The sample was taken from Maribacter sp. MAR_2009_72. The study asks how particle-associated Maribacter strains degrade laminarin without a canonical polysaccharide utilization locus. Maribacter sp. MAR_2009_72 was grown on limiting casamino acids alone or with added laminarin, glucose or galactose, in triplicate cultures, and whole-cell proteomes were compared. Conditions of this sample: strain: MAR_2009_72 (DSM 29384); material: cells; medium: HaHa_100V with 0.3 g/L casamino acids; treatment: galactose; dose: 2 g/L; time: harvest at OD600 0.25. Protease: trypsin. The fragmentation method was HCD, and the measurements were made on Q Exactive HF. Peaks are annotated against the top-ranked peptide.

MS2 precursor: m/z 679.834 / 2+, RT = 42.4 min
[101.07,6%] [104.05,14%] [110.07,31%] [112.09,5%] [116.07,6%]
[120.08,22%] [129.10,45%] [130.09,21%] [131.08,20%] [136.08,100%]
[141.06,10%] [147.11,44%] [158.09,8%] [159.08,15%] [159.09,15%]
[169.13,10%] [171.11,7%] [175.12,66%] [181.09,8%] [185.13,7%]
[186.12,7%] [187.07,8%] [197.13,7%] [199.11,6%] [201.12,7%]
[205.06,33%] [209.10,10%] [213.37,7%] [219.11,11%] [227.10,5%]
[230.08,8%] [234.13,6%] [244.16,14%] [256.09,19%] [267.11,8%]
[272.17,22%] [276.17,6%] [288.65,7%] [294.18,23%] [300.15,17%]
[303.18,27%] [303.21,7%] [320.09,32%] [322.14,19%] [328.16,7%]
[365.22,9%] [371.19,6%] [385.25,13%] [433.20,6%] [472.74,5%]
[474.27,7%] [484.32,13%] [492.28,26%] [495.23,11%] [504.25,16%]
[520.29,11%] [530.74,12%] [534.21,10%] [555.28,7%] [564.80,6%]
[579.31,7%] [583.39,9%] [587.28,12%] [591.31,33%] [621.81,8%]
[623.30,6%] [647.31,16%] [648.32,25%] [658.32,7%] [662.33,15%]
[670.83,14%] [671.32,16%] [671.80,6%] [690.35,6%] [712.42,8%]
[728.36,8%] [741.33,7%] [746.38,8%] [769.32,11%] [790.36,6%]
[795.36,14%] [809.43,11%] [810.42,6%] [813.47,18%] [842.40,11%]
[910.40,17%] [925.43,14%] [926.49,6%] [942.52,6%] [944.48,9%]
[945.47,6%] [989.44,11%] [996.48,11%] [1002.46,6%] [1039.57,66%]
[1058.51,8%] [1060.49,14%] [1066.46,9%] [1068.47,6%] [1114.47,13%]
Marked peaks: y(1) (175.12); y(9) (1039.57); b(2) (205.06); b(3) (320.09); y(2) (272.17); b(3)-CH4SO (256.09); y(7) (813.47); precursor-NH3^2+ (671.32); immonium M (104.05); precursor-H2O^2+ (670.83); y(3) (385.25); y(4) (484.32); y(9)^2+ (520.29); b(2)-CH4SO (141.06); y(5) (583.39); y(6) (712.42); y(1)-NH3 (158.09); y(8) (942.52); immonium R-NH3 (112.09)
Best candidate: M[Oxidation]GDPETEVVLPR (confident)
Formula: C57H95N15O21S
Matched intensity: 27%
Bond coverage: 10 of 11
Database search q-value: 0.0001
Neutral mass: 1357.653 Da
Order not shown by the fragments: M1-G2